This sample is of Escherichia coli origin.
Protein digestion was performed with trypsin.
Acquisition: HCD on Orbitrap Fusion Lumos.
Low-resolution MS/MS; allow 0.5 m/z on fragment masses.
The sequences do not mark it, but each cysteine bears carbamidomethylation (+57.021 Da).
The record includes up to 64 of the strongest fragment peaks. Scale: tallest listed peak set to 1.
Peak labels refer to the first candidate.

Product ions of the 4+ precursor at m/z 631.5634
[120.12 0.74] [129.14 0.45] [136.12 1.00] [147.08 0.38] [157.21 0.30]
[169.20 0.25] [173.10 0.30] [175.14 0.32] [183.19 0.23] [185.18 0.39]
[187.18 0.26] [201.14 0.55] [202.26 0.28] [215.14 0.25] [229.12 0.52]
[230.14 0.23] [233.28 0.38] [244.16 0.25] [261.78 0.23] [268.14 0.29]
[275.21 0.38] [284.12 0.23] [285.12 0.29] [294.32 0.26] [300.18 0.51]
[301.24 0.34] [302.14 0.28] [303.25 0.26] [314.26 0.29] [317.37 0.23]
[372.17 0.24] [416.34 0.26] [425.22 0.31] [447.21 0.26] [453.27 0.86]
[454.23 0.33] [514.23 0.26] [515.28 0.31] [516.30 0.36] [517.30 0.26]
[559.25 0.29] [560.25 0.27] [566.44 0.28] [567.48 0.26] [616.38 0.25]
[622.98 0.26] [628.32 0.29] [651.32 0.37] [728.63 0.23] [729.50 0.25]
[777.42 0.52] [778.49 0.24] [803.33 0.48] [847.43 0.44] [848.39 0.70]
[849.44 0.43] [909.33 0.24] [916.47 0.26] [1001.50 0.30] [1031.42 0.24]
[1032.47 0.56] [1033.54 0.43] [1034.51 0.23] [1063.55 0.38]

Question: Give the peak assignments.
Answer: 147.08 = y1+, 275.21 = y2+, 447.21 = y4+, 803.33 = y7+, 916.47 = y8+, 1063.55 = y9+, 285.12 = b2+, 453.27 = b4+, 651.32 = b6+, 372.17 = y3-H2O+, 268.14 = b2-NH3+, 120.12 = imm. F, 136.12 = imm. Y, 454.23 = b4+ isotope

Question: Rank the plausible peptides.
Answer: QRPAPTTDAETYEFINELGDKK, 0.98

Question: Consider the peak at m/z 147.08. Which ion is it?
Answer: You are looking at y1+ at m/z 147.08, which corresponds to the last residue (K), charge 1+.